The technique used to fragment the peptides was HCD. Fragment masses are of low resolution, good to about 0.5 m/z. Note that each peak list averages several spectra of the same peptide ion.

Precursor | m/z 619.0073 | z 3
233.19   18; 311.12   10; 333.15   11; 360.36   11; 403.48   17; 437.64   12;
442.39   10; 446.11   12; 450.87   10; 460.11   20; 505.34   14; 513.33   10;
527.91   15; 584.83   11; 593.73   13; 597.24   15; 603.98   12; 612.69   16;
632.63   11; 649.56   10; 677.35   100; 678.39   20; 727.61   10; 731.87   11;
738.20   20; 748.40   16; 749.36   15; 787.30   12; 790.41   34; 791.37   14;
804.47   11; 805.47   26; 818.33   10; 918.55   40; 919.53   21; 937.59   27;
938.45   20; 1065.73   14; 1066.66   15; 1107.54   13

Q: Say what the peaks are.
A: 333.15 = y3, 403.48 = b8(2+), 460.11 = b9(2+) or y9-18(2+), 505.34 = y5, 603.98 = y12(2+), 677.35 = y7, 678.39 = y7 isotope, 731.87 = y15(2+), 748.40 = b7, 790.41 = y8, 791.37 = y8 isotope, 805.47 = b8 or b16(2+), 918.55 = b9, 919.53 = b9 isotope, 937.59 = y9, 938.45 = y9 isotope, 1065.73 = b10, 1107.54 = y11

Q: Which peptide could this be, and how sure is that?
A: KHQIAAVGLFLGDGDSVK
Estimated confidence: 0.99

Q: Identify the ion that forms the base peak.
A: That peak, m/z 677.35, is y7: the last 7 residues (GDGDSVK), charge 1+.

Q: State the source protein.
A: Acetylglutamate kinase (argB, P0A6C8), residues 94 to 111.

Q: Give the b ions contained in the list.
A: b7, b8, b9 and b10.

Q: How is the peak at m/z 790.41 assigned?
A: m/z 790.41 represents y8, namely the last 8 residues (LGDGDSVK), charge 1+.